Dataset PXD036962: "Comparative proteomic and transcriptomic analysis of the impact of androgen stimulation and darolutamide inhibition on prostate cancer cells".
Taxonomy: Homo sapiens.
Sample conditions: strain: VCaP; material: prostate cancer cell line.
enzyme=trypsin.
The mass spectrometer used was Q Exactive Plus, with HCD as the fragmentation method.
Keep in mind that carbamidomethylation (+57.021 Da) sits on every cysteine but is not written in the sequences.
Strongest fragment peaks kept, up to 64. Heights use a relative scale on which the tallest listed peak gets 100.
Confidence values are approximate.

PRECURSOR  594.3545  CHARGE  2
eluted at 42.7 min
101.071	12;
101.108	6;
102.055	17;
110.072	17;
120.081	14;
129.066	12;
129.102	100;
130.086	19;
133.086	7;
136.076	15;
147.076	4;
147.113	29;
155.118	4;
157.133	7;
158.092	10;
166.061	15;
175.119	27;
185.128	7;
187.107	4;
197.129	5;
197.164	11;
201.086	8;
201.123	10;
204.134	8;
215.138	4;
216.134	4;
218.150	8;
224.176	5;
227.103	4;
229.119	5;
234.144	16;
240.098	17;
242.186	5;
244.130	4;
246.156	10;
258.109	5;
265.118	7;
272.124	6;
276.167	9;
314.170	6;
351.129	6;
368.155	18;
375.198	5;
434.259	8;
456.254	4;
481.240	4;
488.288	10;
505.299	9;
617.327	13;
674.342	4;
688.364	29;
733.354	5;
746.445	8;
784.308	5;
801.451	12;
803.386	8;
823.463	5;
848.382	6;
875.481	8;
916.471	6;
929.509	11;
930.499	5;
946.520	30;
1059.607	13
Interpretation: KLAELQASLSK [99%]
Modifications: none
Molecular formula: C52H94N14O17
Mass error: +1.9 ppm
Matched intensity: 42%
From protein: Tudor domain-containing protein 1 (TDRD1, Q9BXT4)
Species: Homo sapiens
Peaks accounted for:
| m/z | ion |
|---|---|
| 101.071 | immonium Q |
| 101.108 | a1 |
| 102.055 | immonium E |
| 129.102 | y1-H2O |
| 130.086 | y1-NH3 |
| 147.113 | y1 |
| 216.134 | y2-H2O |
| 224.176 | b2-H2O |
| 234.144 | y2 |
| 242.186 | b2 |
| 314.170 | internal LAE |
| 434.259 | y4 |
| 505.299 | y5 |
| 746.445 | y7 |
| 823.463 | b8-H2O |
| 875.481 | y8 |
| 946.520 | y9 |
| 1059.607 | y10 |